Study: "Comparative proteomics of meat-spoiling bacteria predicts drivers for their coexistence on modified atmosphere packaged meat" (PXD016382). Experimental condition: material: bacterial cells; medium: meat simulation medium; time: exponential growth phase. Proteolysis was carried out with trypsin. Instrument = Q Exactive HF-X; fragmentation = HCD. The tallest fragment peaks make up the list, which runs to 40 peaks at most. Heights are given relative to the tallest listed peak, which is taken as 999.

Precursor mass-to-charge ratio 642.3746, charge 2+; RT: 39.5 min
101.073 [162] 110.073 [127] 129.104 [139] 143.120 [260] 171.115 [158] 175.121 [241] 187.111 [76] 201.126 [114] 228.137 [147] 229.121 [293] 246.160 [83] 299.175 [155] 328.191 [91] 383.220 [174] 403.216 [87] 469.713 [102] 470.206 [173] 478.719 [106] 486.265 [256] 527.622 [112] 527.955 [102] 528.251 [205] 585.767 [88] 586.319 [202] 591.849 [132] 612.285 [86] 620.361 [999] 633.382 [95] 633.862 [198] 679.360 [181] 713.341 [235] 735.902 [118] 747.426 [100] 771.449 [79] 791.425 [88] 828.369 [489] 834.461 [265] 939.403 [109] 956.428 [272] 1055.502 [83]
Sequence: TPASIAAIRPMR (confidence 90%)
Modifications: none | Formula: C55H98N18O15S | Share of listed intensity explained: 11% | Bond coverage: 3 of 11 | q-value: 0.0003 | Residues the ladder does not order: P2-R9, P10-M11
Annotated peaks:
171.115 → a2
175.121 → y1
403.216 → y3
591.849 → y11++
633.862 → parent-NH3++